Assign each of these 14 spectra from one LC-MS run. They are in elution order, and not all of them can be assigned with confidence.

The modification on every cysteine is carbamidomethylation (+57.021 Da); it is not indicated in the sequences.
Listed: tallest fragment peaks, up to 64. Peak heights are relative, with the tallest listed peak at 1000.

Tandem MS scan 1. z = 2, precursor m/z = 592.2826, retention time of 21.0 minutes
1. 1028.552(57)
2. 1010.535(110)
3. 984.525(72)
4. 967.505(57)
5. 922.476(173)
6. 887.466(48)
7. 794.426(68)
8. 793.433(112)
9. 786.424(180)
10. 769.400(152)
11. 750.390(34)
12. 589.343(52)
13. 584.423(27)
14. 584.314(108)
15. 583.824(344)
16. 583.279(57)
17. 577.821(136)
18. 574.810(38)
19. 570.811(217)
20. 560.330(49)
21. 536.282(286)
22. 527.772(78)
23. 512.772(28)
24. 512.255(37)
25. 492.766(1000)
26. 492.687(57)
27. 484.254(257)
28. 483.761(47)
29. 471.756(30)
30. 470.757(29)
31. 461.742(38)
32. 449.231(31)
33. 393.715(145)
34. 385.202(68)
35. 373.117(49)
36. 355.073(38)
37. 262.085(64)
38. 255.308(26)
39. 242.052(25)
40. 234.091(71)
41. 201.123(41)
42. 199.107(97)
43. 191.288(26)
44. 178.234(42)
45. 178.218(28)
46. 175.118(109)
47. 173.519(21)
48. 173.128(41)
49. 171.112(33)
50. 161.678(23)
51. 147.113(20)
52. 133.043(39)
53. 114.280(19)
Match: CTEGFNATRK [90%]
Annotated peaks:
ion	m/z
a1	133.043
y1	147.113
a2	234.091
b2	262.085
b3-H2O	373.117
y8++	461.742
precursor-H2O++	583.279
y5	589.343
y7	793.433
y8	922.476

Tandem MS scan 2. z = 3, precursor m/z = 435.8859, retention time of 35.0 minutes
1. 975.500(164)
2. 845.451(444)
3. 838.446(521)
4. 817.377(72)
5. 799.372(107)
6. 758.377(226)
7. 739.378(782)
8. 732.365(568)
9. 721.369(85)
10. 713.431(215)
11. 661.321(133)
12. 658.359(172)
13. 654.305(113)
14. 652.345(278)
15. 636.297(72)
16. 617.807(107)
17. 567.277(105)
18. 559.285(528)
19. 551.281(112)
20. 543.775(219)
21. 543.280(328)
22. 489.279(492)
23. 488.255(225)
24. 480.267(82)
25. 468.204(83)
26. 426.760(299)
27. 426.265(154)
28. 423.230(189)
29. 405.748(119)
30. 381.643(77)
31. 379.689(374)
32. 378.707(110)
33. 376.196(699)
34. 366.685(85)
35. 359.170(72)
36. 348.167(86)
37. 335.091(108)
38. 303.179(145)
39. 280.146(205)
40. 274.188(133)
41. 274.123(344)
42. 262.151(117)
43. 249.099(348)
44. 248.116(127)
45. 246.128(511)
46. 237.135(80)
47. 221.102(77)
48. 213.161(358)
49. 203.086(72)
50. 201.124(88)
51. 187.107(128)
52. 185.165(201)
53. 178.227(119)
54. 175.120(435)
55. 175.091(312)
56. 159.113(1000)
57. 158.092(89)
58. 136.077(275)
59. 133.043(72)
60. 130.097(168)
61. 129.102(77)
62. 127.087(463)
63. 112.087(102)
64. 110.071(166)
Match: AMQHVSYLNSR [99%]
Annotated peaks:
ion	m/z
imm. H	110.071
imm. R-NH3	112.087
imm. Y	136.077
y1-NH3	158.092
a2	175.091
y1	175.120
b2	203.086
y2	262.151
y3-NH3	359.170
y3	376.196
b4	468.204
y8++	488.255
y4	489.279
y9-H2O++	543.280
y9-NH3++	543.775
b5	567.277
y10++	617.807
b6-H2O	636.297
y5	652.345
b6	654.305
y6-H2O	721.369
y6	739.378
b7	817.377
y7	838.446
y8	975.500

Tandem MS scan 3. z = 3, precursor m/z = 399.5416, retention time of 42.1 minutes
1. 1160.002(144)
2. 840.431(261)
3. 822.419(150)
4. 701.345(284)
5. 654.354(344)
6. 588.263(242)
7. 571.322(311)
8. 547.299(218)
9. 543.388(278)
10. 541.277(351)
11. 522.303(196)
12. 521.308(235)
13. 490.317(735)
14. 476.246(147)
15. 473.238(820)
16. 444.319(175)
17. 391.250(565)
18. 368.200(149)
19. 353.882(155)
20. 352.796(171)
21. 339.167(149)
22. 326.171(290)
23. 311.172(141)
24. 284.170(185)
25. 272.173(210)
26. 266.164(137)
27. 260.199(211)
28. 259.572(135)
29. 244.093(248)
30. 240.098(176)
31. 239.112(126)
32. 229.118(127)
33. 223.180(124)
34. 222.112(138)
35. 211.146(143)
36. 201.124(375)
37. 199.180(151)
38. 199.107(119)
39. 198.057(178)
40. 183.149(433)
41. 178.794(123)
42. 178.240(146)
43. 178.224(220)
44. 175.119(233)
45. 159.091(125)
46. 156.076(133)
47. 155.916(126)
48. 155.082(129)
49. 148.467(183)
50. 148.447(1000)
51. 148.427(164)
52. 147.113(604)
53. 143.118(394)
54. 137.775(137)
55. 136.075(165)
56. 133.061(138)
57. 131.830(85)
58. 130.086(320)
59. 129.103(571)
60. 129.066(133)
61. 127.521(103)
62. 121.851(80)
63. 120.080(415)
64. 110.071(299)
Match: LDQWLEQHK [95%]
Annotated peaks:
ion	m/z
imm. H	110.071
y1-H2O	129.103
y1-NH3	130.086
y1	147.113
imm. W	159.091
a2	201.124
b2	229.118
y2	284.170
b3-H2O	339.167
y4	541.277
y5	654.354
y6-H2O	822.419
y6	840.431

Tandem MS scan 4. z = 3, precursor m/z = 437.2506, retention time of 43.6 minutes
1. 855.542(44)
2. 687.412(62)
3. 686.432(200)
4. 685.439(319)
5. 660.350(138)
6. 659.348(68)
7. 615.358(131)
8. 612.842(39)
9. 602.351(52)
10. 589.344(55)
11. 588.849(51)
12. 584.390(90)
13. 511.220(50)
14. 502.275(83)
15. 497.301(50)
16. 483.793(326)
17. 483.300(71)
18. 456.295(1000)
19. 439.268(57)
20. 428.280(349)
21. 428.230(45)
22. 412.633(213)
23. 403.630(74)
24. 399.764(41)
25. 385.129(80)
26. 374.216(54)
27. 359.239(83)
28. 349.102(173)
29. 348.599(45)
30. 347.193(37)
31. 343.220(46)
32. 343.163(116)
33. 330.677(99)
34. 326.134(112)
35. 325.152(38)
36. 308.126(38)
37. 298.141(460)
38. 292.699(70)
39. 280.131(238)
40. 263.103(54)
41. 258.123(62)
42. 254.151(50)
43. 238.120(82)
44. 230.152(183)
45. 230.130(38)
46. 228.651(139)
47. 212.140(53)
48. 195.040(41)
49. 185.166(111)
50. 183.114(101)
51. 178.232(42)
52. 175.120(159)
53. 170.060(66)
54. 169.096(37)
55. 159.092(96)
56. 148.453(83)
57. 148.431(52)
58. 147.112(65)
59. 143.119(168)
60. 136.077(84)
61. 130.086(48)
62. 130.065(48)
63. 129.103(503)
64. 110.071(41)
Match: QNGIQANKPALR [40%]
Annotated peaks:
ion	m/z
y1	175.120
y4++	228.651
y5++	292.699
y3	359.239
y4-NH3	439.268
y4	456.295
y9-NH3++	497.301
y5	584.390

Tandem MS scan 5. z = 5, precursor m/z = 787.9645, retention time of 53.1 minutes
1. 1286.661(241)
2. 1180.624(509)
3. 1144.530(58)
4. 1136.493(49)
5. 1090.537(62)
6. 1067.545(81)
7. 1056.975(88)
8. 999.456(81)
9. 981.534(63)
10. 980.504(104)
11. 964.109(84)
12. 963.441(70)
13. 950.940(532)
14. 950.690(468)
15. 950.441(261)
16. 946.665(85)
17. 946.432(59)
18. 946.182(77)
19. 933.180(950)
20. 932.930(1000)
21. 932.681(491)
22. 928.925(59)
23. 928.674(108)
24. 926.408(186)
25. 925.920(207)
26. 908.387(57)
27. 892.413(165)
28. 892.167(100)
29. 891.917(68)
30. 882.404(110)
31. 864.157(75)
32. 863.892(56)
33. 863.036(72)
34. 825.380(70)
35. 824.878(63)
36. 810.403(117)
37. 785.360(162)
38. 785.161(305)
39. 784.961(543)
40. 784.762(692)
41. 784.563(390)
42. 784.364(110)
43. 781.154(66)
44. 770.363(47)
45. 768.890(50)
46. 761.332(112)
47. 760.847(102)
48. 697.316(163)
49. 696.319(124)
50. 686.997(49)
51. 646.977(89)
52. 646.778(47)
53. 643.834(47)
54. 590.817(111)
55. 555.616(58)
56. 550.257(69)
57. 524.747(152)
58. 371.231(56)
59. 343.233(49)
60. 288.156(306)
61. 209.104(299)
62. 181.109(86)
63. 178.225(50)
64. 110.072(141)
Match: HAYLIRPSQFHGEQCNFSDKEVEDCVSNRPCR [90%]
Annotated peaks:
ion	m/z
imm. H	110.072
a2	181.109
b2	209.104
y8++	524.747
y13+++	550.257
b14+++	555.616
y10++	646.778
b16+++	646.977
y11++	696.319
y12++	760.847
b13++	768.890
precursor-H2O^5	784.364
precursor-NH3^5	784.563
precursor-NH3^5 isotope	784.762
precursor-NH3^5 2nd isotope	784.961
precursor-NH3^5 3rd isotope	785.161
y13++	824.878
y13++ isotope	825.380
y14++	882.404
y22+++	908.387
y15++	925.920
b24+++	963.441
y16++	999.456
y18++	1136.493
b19++	1144.530

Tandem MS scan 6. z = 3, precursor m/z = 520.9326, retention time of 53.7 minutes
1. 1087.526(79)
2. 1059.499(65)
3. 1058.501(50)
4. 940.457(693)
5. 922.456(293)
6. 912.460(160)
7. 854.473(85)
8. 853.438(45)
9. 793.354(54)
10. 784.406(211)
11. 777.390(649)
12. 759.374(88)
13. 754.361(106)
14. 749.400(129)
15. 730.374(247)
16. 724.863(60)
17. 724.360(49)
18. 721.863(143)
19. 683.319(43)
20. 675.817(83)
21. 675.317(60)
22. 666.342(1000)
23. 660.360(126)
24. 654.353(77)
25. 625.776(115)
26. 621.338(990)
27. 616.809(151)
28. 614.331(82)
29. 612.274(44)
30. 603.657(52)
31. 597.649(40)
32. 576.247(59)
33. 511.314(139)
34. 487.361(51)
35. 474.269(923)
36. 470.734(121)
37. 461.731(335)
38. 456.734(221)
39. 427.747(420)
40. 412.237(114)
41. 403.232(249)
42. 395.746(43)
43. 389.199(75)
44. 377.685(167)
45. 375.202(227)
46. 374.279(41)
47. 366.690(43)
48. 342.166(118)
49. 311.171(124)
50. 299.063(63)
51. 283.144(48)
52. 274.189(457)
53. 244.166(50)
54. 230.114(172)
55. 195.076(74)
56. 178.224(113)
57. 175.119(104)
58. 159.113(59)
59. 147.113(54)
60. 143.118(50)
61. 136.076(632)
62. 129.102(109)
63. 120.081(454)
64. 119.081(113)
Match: TQVREYYFAEVR [99%]
Annotated peaks:
ion	m/z
imm. F	120.081
imm. Y	136.076
y1	175.119
b2	230.114
y2	274.189
y5++	311.171
b6++	389.199
y3	403.232
b7-H2O++	461.731
b7++	470.734
y4	474.269
b5	614.331
y9++	616.809
y5	621.338
y10++	666.342
y11-NH3++	721.863
y11++	730.374
a6	749.400
b6-H2O	759.374
b6	777.390
y6	784.406
a7	912.460
b7-H2O	922.456
b7	940.457
y8-H2O	1058.501
y8-H2O isotope	1059.499
b8	1087.526

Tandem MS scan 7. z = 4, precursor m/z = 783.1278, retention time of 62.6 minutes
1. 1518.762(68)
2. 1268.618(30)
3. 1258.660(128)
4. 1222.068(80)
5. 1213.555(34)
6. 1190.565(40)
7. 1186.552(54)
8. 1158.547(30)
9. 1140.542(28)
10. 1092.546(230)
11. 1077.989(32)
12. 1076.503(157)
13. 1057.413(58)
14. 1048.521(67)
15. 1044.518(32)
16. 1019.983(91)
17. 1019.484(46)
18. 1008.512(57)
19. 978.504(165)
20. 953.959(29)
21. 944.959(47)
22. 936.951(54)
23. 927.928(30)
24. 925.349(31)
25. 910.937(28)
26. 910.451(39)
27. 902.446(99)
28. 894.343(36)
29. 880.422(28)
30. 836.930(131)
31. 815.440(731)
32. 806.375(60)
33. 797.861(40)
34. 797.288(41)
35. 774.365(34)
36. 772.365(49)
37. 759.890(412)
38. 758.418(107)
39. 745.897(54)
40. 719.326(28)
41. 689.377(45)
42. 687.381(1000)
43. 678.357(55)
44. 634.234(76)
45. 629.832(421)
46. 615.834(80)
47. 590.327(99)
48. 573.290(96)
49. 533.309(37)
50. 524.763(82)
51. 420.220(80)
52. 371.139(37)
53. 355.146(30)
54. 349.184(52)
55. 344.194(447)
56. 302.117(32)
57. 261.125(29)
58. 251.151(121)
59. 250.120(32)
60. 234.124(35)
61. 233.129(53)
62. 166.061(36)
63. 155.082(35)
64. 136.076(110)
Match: IHKPHFCQPLPYPGM[Oxidation]SMNYGAPGLASSR [90%]; IHKPHFCQPLPYPGMSM[Oxidation]NYGAPGLASSR [10%]
Annotated peaks for the first candidate:
ion	m/z
imm. Y	136.076
int. PG	155.082
int. PY-CO	233.129
b2	251.151
int. PY	261.125
int. PGM[Oxidation]	302.117
y7++	344.194
y3	349.184
y4	420.220
b8++	524.763
y5	533.309
b9++	573.290
y6	590.327
b10++	629.832
int. PGM[Oxidation]SMN	634.234
b11++	678.357
y7	687.381
y8	758.418
b12++	759.890
b19+++	772.365
y16-CH4SO++	774.365
y16-NH3++	797.861
y16++	806.375
y9	815.440
b14++	836.930
b7-H2O	902.446
b15++	910.451
b16-H2O++	944.959
b16++	953.959
y10	978.504
b17++	1019.484
b17++ isotope	1019.983
b8	1048.521
b18++	1076.503
y11	1092.546
b20++	1186.552
b21-NH3++	1213.555
b21++	1222.068
b10	1258.660
b12	1518.762

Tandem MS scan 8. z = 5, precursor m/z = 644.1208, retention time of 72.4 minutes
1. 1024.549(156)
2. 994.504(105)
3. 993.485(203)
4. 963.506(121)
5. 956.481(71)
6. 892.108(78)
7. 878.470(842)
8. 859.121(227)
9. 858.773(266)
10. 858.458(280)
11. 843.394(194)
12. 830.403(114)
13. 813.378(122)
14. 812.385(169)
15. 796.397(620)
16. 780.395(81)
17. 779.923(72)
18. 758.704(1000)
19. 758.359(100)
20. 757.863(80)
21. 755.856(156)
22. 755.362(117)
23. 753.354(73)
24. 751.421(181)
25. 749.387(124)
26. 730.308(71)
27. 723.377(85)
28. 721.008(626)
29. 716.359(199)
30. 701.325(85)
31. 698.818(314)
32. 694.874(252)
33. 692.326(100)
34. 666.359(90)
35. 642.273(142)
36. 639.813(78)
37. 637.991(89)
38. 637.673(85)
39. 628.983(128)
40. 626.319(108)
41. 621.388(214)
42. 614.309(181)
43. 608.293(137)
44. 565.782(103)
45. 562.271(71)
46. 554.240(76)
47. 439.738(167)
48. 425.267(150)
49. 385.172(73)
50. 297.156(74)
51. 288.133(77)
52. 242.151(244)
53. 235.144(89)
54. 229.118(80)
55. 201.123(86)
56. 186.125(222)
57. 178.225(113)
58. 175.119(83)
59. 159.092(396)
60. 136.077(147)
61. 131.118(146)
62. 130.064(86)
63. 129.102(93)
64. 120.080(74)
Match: LQETATWLLSQQRDDGPFHDPCPVIHR [90%]
Annotated peaks:
ion	m/z
imm. F	120.080
imm. W	159.092
y1	175.119
int. LS	201.123
b2	242.151
int. TW	288.133
y3	425.267
y7++	439.738
y9++	565.782
y5	621.388
b6-H2O	626.319
y12++	716.359
y18+++	721.008
y19+++	758.704
y20+++	796.397
b7-NH3	813.378
b7	830.403
y7	878.470
y22+++	892.108

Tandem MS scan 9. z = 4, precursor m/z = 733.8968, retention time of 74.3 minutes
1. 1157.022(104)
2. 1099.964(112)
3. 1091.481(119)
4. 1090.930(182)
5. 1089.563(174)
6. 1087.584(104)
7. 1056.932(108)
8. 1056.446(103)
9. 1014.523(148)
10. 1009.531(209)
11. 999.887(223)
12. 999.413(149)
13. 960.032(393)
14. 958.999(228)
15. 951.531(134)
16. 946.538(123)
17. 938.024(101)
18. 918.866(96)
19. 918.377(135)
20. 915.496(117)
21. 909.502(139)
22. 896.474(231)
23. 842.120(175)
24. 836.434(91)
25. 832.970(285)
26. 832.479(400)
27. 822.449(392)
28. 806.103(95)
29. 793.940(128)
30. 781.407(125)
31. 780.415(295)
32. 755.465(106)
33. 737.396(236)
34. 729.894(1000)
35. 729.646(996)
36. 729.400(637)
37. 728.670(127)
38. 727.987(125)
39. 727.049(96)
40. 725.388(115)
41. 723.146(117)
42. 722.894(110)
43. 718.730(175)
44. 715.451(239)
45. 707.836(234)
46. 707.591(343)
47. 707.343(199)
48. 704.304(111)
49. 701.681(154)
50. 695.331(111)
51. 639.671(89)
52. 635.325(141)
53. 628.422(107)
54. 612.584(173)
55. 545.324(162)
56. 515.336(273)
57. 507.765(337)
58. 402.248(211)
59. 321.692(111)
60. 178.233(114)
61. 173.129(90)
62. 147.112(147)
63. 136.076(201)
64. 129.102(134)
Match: RLQFPLPTSQRPLEPGTPHWANYVK [90%]
Annotated peaks:
ion	m/z
y1-H2O	129.102
imm. Y	136.076
y1	147.112
b5++	321.692
y8++	507.765
b4	545.324
y11++	635.325
precursor-H2O++++	729.400
precursor-NH3++++	729.646
precursor-NH3++++ isotope	729.894
b6	755.465
y6	780.415
b14++	832.479
b22+++	842.120
b23+++	896.474
b16++	909.502
b17-NH3++	951.531
b17++	960.032
y8	1014.523
y19++	1089.563

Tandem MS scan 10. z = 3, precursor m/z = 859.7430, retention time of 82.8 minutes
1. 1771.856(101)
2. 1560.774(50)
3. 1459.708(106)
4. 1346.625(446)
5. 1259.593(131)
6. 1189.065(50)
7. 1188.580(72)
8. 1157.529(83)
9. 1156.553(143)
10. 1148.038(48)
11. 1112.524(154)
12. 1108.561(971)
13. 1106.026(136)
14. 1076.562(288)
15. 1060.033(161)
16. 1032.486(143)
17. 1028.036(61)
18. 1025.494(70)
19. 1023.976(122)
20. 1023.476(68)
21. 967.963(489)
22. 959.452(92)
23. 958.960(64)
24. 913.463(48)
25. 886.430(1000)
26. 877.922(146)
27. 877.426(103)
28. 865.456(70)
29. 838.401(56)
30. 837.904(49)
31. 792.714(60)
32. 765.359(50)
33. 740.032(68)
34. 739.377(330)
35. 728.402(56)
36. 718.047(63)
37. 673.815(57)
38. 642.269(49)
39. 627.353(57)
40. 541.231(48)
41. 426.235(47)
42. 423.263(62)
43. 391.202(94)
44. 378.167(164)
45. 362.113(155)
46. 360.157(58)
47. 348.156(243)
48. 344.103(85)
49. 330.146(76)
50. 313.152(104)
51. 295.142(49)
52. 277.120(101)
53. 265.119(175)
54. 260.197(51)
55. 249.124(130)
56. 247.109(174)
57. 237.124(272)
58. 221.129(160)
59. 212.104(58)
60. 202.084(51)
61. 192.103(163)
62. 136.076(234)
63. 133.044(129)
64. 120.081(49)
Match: YTTFEYPNTISFSCHTGFYLK isolated at M+1 [90%]
Annotated peaks:
ion	m/z
imm. F	120.081
imm. C(cam)	133.044
imm. Y	136.076
int. PN	212.104
int. TF-CO	221.129
a2	237.124
b2-H2O	247.109
int. TF	249.124
y2	260.197
b2	265.119
int. FE	277.120
int. PNT-H2O	295.142
int. PNT	313.152
b3-H2O	348.156
int. TFE-H2O	360.157
int. TFE	378.167
y3	423.263
int. PNTI	426.235
int. TFEY	541.231
y5	627.353
y11++	673.815
y6	728.402
y14++	837.904
y14++ isotope	838.401
y7	865.456
y15-H2O++	877.426
y15-NH3++	877.922
y15++	886.430
y16-H2O++	958.960
y16-NH3++	959.452
y16++	967.963
y17-H2O++	1023.476
y17-NH3++	1023.976
y8	1025.494
y17++	1032.486
y18++	1106.026
y9	1112.524
y19-NH3++	1148.038
y19++	1156.553
y10	1259.593
y11	1346.625
y12	1459.708
y15	1771.856

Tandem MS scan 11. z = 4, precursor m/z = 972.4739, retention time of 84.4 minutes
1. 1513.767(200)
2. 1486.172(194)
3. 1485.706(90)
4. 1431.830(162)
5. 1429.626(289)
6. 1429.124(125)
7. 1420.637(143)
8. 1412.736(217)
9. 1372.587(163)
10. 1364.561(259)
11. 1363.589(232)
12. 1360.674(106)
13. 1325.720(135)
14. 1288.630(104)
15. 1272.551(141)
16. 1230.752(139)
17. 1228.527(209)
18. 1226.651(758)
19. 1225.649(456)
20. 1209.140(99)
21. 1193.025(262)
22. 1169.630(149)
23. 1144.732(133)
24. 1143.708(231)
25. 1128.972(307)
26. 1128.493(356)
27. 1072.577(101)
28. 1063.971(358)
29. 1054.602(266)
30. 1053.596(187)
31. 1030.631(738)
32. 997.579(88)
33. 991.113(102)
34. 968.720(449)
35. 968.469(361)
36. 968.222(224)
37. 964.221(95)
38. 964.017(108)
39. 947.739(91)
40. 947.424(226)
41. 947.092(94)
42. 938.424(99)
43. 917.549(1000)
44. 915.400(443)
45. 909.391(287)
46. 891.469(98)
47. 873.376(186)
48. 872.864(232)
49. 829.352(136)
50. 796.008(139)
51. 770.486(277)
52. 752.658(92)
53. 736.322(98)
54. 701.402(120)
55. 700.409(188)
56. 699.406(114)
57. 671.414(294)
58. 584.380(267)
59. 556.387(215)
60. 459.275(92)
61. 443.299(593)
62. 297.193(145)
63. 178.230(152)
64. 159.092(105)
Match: IECVLRENCHCGESPVWEEASNSLLFVDIPAKK [99%]
Annotated peaks:
ion	m/z
imm. W	159.092
int. PAK	297.193
y4	443.299
y8++	459.275
y5	556.387
y6	671.414
b11++	736.322
b18+++	752.658
y7	770.486
b13++	829.352
b14++	872.864
b23+++	915.400
y8	917.549
precursor-NH3++++	968.222
precursor-NH3++++ isotope	968.469
precursor-NH3++++ 2nd isotope	968.720
y9	1030.631
b17++	1063.971
b18++	1128.493
y10	1143.708
b19++	1193.025
b20++	1228.527
y11	1230.752
y23++	1288.630
b23-H2O++	1363.589
b23++	1372.587
b24-NH3++	1420.637
b24++	1429.124
b24++ isotope	1429.626
y13	1431.830
y26-NH3++	1485.706
Likely interfering peptide: VLAFTSVGDGPLSDPIQVK (2+, m/z 972.03): y5 584.380, y6 699.406, y10 1053.596, y12 1225.649

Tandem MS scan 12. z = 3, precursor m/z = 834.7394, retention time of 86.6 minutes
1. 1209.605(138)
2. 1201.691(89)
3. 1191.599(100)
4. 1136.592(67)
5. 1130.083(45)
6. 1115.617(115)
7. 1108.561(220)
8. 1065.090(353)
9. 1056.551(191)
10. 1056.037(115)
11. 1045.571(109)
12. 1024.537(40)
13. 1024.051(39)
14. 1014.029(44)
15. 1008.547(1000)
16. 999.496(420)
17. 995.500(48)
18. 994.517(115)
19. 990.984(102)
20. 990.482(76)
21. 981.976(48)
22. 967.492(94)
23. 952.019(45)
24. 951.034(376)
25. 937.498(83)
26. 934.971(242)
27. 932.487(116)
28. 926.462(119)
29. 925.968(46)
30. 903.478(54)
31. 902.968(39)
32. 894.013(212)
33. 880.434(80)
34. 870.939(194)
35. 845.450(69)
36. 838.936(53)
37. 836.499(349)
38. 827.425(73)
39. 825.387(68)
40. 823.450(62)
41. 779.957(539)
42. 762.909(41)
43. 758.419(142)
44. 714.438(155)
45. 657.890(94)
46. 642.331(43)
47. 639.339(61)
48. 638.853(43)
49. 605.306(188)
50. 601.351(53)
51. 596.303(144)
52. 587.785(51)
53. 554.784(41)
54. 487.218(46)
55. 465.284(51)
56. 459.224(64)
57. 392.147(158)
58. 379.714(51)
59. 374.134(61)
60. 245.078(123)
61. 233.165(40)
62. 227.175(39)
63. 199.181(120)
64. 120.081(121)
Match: EDFLEQSEQLFGAKPM[Oxidation]SLTGMK [60%]; EDFLEQSEQLFGAKPMSLTGM[Oxidation]K [30%]
Annotated peaks for the first candidate:
ion	m/z
imm. F	120.081
b2	245.078
b3-H2O	374.134
b3	392.147
b4-H2O	487.218
y12++	642.331
y14++	762.909
y15++	827.425
y16++	870.939
y8	880.434
y17-CH4SO++	902.968
y17-H2O++	925.968
y17-NH3++	926.462
y17++	934.971
y18-CH4SO++	967.492
y18-H2O++	990.482
y18-NH3++	990.984
y18++	999.496
y19++	1056.037
y11	1136.592

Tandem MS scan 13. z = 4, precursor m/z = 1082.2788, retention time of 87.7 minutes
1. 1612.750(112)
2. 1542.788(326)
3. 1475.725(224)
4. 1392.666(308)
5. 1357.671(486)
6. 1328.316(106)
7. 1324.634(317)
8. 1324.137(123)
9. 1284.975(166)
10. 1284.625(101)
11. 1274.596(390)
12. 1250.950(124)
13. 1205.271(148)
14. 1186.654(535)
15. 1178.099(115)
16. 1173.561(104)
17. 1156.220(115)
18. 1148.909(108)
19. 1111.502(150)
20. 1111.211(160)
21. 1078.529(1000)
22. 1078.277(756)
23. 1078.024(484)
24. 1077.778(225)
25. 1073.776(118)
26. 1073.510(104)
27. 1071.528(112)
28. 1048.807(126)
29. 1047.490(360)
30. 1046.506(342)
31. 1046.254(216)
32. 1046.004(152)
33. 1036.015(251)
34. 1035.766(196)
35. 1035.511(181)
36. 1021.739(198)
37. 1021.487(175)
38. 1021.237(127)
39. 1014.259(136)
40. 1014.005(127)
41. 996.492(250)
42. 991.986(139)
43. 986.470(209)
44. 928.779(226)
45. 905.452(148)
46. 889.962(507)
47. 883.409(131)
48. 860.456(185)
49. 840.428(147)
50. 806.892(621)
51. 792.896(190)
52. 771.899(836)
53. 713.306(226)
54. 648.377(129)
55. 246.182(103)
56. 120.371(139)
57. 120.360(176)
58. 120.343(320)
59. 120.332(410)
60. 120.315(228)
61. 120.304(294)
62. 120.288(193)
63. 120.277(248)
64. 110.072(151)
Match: GMSAQTHGLLGQFFHPFDFQVSDVHPGSDPTKPDATMVVK [90%]
Annotated peaks:
ion	m/z
imm. H	110.072
y2	246.182
y6	648.377
b7	713.306
y15++	771.899
b15++	806.892
y16++	840.428
y8	860.456
b9	883.409
y17++	889.962
y25+++	905.452
b25+++	928.779
b18++	986.470
b10	996.492
b11-H2O	1035.511
b29+++	1047.490
precursor-H2O++++	1077.778
precursor-NH3++++	1078.024
precursor-NH3++++ isotope	1078.277
precursor-NH3++++ 2nd isotope	1078.529
b32+++	1156.220
b21++	1173.561
y22++	1178.099
y11	1186.654
y33+++	1205.271
y34+++	1250.950
b23++	1274.596
y35+++	1284.625
b24++	1324.137
b24++ isotope	1324.634
y25++	1357.671
b25++	1392.666
b14	1475.725
y15	1542.788
b15	1612.750

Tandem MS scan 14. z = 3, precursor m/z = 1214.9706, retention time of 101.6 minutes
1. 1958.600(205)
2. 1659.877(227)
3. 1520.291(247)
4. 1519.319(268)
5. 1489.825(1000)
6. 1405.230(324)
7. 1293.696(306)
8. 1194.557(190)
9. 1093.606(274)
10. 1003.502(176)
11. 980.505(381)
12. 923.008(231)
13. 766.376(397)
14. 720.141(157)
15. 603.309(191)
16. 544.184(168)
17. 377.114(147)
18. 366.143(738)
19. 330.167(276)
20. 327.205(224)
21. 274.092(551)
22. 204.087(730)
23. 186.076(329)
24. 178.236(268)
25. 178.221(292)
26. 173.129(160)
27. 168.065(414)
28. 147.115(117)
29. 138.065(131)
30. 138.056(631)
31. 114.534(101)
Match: SLEYLDLSFNQM[Oxidation]TKLPSGLPVSLLTLYLDNNK [90%]
Annotated peaks:
ion	m/z
y1	147.115
a2	173.129
b3	330.167
y5	603.309
y6	766.376
y8	980.505
y9	1093.606
y11	1293.696
y25++	1405.230
y13	1489.825
y27++	1519.319

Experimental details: Proteins were cut into peptides with trypsin. MS2 spectra: HCD, acquired on Orbitrap Fusion Lumos.